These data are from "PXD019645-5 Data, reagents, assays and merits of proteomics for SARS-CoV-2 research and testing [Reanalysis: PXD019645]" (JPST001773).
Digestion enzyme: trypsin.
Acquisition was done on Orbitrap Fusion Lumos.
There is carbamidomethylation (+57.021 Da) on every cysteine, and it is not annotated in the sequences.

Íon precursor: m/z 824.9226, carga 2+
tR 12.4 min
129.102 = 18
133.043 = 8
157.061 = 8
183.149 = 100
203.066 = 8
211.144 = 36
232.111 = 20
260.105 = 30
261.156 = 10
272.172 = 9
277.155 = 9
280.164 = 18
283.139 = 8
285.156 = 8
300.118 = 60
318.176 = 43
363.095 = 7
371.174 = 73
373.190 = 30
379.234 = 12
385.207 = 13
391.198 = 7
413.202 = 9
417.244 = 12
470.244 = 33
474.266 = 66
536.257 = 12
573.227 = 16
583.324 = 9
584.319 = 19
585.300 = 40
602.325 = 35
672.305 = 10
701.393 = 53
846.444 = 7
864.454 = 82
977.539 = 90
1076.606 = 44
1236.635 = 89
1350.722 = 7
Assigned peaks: 129.10: y1-18; 133.04: immonium C(cam); 183.15: PI-28 internal; 203.07: b2; 211.14: PI internal; 232.11: CV-28 internal; 260.11: CV internal; 261.16: y2; 277.16: LY internal; 285.16: VQG internal; 300.12: b3; 318.18: y3; 371.17: PIC internal; 373.19: ICV internal; 385.21: a4; 391.20: YVQ internal; 413.20: b4; 417.24: y4; 470.24: PICV internal; 474.27: y5; 573.23: b5; 583.32: PICVL internal; 585.30: y6-17; 602.33: y6; 672.31: b6; 701.39: y7; 864.45: y8; 977.54: y9; 1076.61: y10; 1236.64: y11
Interpretation: SDPICVLYVQGVGNK
How sure: 99%
Molecular formula: C72H117N19O23S
Theoretical neutral mass: 1647.8290 Da
Error: +1.0 ppm
Observed mass: 1647.831 Da
Residues the ladder does not order: S1-D2, N14-K15